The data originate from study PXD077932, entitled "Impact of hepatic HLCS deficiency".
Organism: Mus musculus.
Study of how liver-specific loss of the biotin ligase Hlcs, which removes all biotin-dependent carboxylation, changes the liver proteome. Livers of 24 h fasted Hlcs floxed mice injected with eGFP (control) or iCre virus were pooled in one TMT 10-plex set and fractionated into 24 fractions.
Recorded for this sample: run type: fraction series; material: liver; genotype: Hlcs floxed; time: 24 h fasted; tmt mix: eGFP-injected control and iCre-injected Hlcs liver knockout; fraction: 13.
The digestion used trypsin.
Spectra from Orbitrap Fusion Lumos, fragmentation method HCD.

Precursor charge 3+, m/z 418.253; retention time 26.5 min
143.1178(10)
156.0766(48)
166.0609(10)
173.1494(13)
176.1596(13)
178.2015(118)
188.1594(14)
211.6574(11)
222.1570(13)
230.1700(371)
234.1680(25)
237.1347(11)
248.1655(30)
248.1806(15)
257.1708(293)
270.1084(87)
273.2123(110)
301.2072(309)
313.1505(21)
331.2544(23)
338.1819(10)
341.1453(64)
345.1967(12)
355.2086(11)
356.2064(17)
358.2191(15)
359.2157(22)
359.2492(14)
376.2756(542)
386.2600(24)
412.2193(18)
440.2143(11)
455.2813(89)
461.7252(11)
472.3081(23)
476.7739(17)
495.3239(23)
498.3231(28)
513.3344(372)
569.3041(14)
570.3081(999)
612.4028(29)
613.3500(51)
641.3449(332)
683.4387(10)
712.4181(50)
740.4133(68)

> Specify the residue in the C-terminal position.
It is lysine (K).

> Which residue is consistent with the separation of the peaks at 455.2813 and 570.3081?
Delta = 115.0268; match: aspartate (D) (residue mass 115.0269).

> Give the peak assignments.
230.1700 whole tag; 237.1347 int. VH; 257.1708 y2^2; 270.1084 int. PGD; 273.2123 a1; 301.2072 b1; 341.1453 int. PGDA; 359.2492 y1-NH3; 376.2756 y1; 440.2143 int. PGDAV; 455.2813 b3; 476.7739 y7^2; 495.3239 y2-H2O; 513.3344 y2; 570.3081 b4; 612.4028 y3; 613.3500 a5; 641.3449 b5; 683.4387 y4; 712.4181 a6; 740.4133 b6

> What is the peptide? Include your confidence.
#1 (+229.16)-APGDAVHK(+229.16) - 0.99